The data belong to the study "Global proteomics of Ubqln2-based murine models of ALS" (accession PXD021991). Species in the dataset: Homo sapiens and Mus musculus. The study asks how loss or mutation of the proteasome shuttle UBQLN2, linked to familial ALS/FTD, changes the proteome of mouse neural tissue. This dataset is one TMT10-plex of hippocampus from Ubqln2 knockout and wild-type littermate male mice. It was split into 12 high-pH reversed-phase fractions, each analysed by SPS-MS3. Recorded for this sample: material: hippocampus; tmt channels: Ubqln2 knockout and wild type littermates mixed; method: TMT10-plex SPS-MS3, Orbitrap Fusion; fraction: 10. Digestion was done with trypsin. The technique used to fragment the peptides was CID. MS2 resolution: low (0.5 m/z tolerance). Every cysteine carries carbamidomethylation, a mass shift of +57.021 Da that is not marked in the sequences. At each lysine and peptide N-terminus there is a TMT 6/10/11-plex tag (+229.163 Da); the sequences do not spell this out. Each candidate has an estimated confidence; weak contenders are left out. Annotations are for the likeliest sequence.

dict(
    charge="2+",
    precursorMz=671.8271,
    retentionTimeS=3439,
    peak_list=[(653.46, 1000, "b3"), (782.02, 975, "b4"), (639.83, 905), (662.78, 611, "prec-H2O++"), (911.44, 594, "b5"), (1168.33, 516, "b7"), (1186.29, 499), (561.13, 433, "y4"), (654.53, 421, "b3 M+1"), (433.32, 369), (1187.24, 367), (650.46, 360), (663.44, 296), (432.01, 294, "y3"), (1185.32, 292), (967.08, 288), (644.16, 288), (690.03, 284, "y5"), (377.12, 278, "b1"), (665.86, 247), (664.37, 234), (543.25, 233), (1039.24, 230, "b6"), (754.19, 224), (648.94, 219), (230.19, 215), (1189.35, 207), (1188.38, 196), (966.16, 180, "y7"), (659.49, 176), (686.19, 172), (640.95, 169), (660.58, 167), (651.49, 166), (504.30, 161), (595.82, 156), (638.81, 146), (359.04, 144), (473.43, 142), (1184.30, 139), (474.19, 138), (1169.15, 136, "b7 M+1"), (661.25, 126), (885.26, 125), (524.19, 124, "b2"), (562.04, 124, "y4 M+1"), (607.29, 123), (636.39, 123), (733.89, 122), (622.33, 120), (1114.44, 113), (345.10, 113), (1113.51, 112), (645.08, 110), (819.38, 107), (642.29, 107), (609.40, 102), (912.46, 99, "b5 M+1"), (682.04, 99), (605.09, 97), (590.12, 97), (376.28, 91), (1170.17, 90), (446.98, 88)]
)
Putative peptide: FFEEEQER, 0.99
Modifications: only the fixed ones
Calculated monoisotopic mass: 1341.6404 Da
Explained intensity: 40%
Bonds covered: 7 of 7
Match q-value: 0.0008
Neutral mass: 1341.640 Da
Order taken from the database: none